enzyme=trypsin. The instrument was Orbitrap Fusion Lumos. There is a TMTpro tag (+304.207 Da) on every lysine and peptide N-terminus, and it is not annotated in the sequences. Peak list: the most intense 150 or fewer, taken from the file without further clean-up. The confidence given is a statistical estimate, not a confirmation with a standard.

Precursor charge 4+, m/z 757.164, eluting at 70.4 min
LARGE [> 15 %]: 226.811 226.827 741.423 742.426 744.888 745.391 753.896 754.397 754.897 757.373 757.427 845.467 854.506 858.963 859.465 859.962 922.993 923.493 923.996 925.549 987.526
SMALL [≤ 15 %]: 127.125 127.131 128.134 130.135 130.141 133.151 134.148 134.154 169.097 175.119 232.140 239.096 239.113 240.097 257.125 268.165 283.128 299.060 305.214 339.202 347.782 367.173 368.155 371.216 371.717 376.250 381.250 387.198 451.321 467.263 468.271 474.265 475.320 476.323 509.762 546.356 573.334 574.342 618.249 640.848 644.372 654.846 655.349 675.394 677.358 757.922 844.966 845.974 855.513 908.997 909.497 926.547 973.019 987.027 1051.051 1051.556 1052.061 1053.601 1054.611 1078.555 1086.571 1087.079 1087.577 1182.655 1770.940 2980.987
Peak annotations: [(175.119, "y1"), (232.140, "y2"), (474.265, "y4"), (573.334, "y5"), (644.372, "y6"), (741.423, "y7"), (371.216, "y7^2"), (854.506, "y8"), (925.549, "y9"), (1053.601, "y10"), (376.250, "b1"), (475.320, "b2"), (546.356, "b3"), (675.394, "b4"), (654.846, "b9^2"), (753.896, "b11^2"), (858.963, "b13^2"), (922.993, "b14^2"), (987.027, "b15^2"), (1051.051, "b16^2"), (1086.571, "b17^2"), (744.888, "b11-H2O^2"), (169.097, "internal PA"), (257.125, "internal QQ"), (268.165, "internal PAV"), (339.202, "internal PIQ"), (381.250, "internal IPAV"), (467.263, "internal PIQQ"), (305.214, "whole tag"), (127.125, "reporter ion"), (127.131, "reporter ion"), (128.134, "reporter ion"), (130.135, "reporter ion"), (130.141, "reporter ion"), (133.151, "reporter ion"), (134.148, "reporter ion"), (134.154, "reporter ion"), (371.717, "y7^2 isotope"), (468.271, "internal PIQQ isotope"), (476.323, "b2 isotope"), (574.342, "y5 isotope"), (655.349, "b9^2 isotope"), (742.426, "y7 isotope"), (745.391, "b11-H2O^2 isotope"), (754.397, "b11^2 isotope"), (754.897, "b11^2 2nd isotope"), (855.513, "y8 isotope"), (859.465, "b13^2 isotope"), (859.962, "b13^2 2nd isotope"), (923.493, "b14^2 isotope"), (923.996, "b14^2 2nd isotope"), (926.547, "y9 isotope"), (1051.556, "b16^2 isotope"), (1052.061, "b16^2 2nd isotope"), (1054.611, "y10 isotope"), (1087.079, "b17^2 isotope"), (1087.577, "b17^2 2nd isotope")]
Potential peptides:
1. AVAEQGYREPTPIQQQAIPAVLEGR [99%]
Modifications: only the fixed ones; Calculated monoisotopic mass: 3024.6317 Da; Share of listed intensity explained: 74%; Measured neutral mass: 3024.627 Da